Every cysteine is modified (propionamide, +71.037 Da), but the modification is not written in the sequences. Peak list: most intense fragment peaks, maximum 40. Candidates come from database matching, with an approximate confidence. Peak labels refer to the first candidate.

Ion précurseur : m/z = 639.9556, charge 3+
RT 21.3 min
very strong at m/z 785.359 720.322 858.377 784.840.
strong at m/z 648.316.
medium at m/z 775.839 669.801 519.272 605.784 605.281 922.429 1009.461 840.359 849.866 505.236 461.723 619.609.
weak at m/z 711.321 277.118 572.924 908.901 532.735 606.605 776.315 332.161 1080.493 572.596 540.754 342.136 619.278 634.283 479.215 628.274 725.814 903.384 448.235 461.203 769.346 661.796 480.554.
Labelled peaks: y(3) (448.235), y(4) (519.272), y(5) (648.316), y(7) (922.429), y(7) 2+ (461.723), y(8) (1009.461), y(8) 2+ (505.236), y(9) (1080.493), y(9) 2+ (540.754), y(10) 2+ (605.281), y(11) 2+ (669.801), y(12) 2+ (720.322), y(13) 2+ (784.840), y(14) 2+ (858.377), y(15) 2+ (908.901), b(4) (479.215), y(12)-H2O 2+ (711.321), y(13)-H2O 2+ (775.839), y(14)-NH3 2+ (849.866), b(3)-H2O (332.161), b(4)-H2O (461.203), precursor-NH3 3+ (634.283), int FE (277.118), y(10) 2+ isotope (605.784)
Leading candidate: TTFETEEASHHEACVR
Confidence: confident
Close rivals: -
Chemical formula: C79H120N24O30S
Intensity explained: 73%
Bonds covered: 12 of 15
Stretches of unproven order: C14-R16

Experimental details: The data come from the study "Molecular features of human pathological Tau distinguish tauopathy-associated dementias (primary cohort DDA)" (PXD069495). Species: Homo sapiens. Experimental condition: material: cerebral cortex; clinical group: chronic traumatic encephalopathy; extract: sarkosyl-insoluble fraction. The proteins underwent trypsin digestion. The instrument used was timsTOF Pro.